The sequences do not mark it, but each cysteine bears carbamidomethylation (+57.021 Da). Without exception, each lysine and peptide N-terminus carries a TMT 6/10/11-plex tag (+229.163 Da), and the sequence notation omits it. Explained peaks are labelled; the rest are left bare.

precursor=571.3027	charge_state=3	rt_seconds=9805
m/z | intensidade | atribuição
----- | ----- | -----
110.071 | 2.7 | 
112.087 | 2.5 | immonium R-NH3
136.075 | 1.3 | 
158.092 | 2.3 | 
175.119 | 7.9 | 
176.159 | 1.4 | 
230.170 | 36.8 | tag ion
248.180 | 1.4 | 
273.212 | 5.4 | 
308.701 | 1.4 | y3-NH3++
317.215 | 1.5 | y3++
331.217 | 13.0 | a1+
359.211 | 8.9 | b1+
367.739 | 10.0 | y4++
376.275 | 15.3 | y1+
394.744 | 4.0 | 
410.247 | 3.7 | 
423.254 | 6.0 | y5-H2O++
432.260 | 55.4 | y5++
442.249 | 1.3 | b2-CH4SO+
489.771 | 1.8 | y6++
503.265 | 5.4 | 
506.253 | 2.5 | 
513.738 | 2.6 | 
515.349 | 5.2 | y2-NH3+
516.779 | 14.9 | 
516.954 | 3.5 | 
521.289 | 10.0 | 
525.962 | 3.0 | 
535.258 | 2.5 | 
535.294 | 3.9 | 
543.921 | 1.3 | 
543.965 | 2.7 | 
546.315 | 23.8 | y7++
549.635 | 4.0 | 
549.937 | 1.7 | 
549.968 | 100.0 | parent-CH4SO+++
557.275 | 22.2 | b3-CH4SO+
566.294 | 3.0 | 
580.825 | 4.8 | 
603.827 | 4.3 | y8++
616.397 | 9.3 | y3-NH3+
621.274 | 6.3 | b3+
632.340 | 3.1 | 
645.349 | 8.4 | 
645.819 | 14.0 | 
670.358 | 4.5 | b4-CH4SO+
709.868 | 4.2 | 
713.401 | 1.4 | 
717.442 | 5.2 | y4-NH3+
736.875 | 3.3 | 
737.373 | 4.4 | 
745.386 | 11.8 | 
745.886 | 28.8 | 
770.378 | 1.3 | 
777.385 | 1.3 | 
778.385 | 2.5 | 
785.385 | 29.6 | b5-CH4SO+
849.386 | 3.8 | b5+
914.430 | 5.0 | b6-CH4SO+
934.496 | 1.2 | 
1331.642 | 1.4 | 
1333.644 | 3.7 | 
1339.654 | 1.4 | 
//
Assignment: EM[Oxidation]DLDETTRK [0.99]
Mods: oxidation on M2
Chemical formula: C65[13C]8H124N16[15N]2O26S
Bond coverage: 8 of 9
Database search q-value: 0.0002
Organism: Chlamydomonas reinhardtii
Precursor neutral mass: 1710.886 Da
Residues the ladder does not order: T8-R9

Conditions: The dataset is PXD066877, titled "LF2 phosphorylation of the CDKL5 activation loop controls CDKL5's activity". In terms of species, the sample is from Chlamydomonas reinhardtii. Experimental condition: method: TMT 6-plex, Q Exactive Plus. Digested with trypsin. Fragmentation used: HCD.